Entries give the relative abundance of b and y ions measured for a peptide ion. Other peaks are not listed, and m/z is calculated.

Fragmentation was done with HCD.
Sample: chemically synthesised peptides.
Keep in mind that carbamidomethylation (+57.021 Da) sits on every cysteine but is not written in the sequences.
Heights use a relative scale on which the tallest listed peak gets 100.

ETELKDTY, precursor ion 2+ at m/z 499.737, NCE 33
182.081 (100) (y1+)
231.098 (11) (b2+)
283.129 (10) (y2+)
526.251 (48) (y4+)
639.335 (32) (y5+)
716.346 (3) (b6+)
768.377 (15) (y6+)
817.394 (4) (b7+)

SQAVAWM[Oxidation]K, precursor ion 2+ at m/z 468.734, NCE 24
147.113 (6) (y1+)
216.098 (64) (b2+)
287.135 (28) (b3+)
294.148 (7) (y2+)
386.203 (5) (b4+)
425.218 (2) (y7++)
457.241 (2) (b5+)
480.228 (10) (y3+)
551.265 (36) (y4+)
650.333 (29) (y5+)
721.370 (100) (y6+)

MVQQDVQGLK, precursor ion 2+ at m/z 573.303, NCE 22
147.113 (17) (y1+)
231.116 (46) (b2+)
317.218 (19) (y3+)
359.175 (22) (b3+)
445.277 (11) (y4+)
458.248 (100) (y8++)
487.233 (5) (b4+)
507.783 (25) (y9++)
544.345 (10) (y5+)
602.260 (5) (b5+)
659.372 (25) (y6+)
701.329 (3) (b6+)
787.431 (51) (y7+)
829.387 (3) (b7+)
886.409 (2) (b8+)
915.489 (99) (y8+)
999.493 (11) (b9+)
1014.558 (10) (y9+)

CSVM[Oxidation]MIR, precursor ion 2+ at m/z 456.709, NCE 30
175.119 (51) (y1+)
248.070 (46) (b2+)
283.643 (6) (y4++)
288.203 (32) (y2+)
333.177 (10) (y5++)
347.138 (18) (b3+)
419.243 (62) (y3+)
494.174 (6) (b4+)
566.279 (100) (y4+)
625.214 (1) (b5+)
665.347 (79) (y5+)
752.379 (55) (y6+)

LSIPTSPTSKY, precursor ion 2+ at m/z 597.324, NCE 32
182.081 (2) (y1+)
201.123 (17) (b2+)
310.176 (3) (y2+)
397.208 (3) (y3+)
440.724 (37) (y8++)
497.266 (4) (y9++)
595.309 (22) (y5+)
682.341 (18) (y6+)
783.388 (11) (y7+)
880.441 (100) (y8+)
993.525 (5) (y9+)
1080.557 (5) (y10+)

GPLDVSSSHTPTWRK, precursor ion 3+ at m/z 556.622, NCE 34
147.113 (17) (y1+)
155.081 (90) (b2+)
268.166 (14) (b3+)
303.214 (5) (y2+)
344.200 (5) (y5++)
383.193 (17) (b4+)
394.724 (2) (y6++)
463.254 (6) (y7++)
482.261 (5) (b5+)
489.293 (5) (y3+)
506.770 (6) (y8++)
550.286 (10) (y9++)
590.341 (5) (y4+)
593.802 (43) (y10++)
643.336 (40) (y11++)
683.325 (6) (b13++)
687.394 (100) (y5+)
700.849 (67) (y12++)
757.392 (48) (y13++)
788.441 (33) (y6+)
925.500 (14) (y7+)
1012.532 (8) (y8+)
1099.564 (6) (y9+)
1186.596 (6) (y10+)

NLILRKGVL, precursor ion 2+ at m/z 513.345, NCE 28
132.102 (5) (y1+)
228.134 (65) (b2+)
231.170 (3) (y2+)
341.218 (27) (b3+)
343.240 (3) (y6++)
398.264 (4) (b7++)
399.782 (43) (y7++)
416.287 (6) (y4+)
447.798 (21) (b8++)
454.302 (1) (b4+)
456.324 (30) (y8++)
572.388 (16) (y5+)
610.404 (5) (b5+)
685.472 (84) (y6+)
738.498 (6) (b6+)
795.520 (5) (b7+)
798.556 (100) (y7+)
894.588 (2) (b8+)
911.640 (3) (y8+)

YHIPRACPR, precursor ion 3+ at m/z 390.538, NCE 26
272.172 (2) (y2+)
301.130 (25) (b2+)
330.174 (1) (y5++)
378.700 (51) (y6++)
414.214 (5) (b3+)
435.242 (100) (y7++)
503.239 (3) (y4+)
503.772 (43) (y8++)

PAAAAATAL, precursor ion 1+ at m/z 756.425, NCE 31
169.097 (22) (b2+)
240.134 (71) (b3+)
311.171 (83) (b4+)
382.208 (100) (b5+)
453.246 (55) (b6+)
554.293 (24) (b7+)
625.330 (10) (b8+)

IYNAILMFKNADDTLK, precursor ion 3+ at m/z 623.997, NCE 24
147.113 (2) (y1+)
277.155 (14) (b2+)
361.245 (2) (y3+)
391.198 (4) (b3+)
462.235 (3) (b4+)
476.271 (2) (y4+)
591.298 (1) (y5+)
591.795 (3) (y10++)
648.337 (7) (y11++)
704.879 (10) (y12++)
740.397 (14) (y13++)
776.378 (4) (y7+)
797.419 (100) (y14++)
878.951 (51) (y15++)
904.473 (1) (y8+)
1051.542 (3) (y9+)
1182.582 (2) (y10+)
1295.666 (2) (y11+)

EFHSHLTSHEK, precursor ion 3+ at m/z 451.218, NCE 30
147.113 (48) (y1+)
276.155 (23) (y2+)
319.638 (6) (b5++)
357.693 (15) (y6++)
413.214 (20) (y3+)
414.177 (6) (b3+)
426.222 (7) (y7++)
469.738 (32) (y8++)
500.246 (41) (y4+)
538.268 (49) (y9++)
601.294 (100) (y5+)
603.270 (26) (b10++)
611.802 (7) (y10++)
638.268 (16) (b5+)
714.378 (29) (y6+)
851.437 (9) (y7+)
938.469 (7) (y8+)

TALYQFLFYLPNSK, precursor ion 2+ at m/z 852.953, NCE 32
147.113 (1) (y1+)
173.092 (28) (b2+)
234.145 (6) (y2+)
286.176 (27) (b3+)
348.188 (6) (y3+)
445.241 (100) (y4+)
449.239 (5) (b4+)
558.325 (23) (y5+)
577.298 (3) (b5+)
721.388 (17) (y6+)
724.366 (4) (b6+)
837.451 (2) (b7+)
868.456 (25) (y7+)
981.540 (19) (y8+)
984.519 (1) (b8+)
1128.609 (20) (y9+)
1256.667 (9) (y10+)
1419.731 (6) (y11+)
1532.815 (1) (y12+)

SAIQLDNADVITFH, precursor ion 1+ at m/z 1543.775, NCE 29
156.077 (48) (y1+)
272.160 (9) (b3+)
303.145 (27) (y2+)
400.219 (35) (b4+)
404.193 (56) (y3+)
513.303 (41) (b5+)
517.277 (75) (y4+)
616.345 (66) (y5+)
628.330 (31) (b6+)
731.372 (55) (y6+)
742.373 (19) (b7+)
802.409 (30) (y7+)
813.410 (60) (b8+)
916.452 (67) (y8+)
928.437 (82) (b9+)
1027.505 (100) (b10+)
1031.479 (25) (y9+)
1140.589 (48) (b11+)
1144.563 (18) (y10+)
1241.637 (19) (b12+)
1272.622 (17) (y11+)
1385.706 (13) (y12+)
1388.706 (14) (b13+)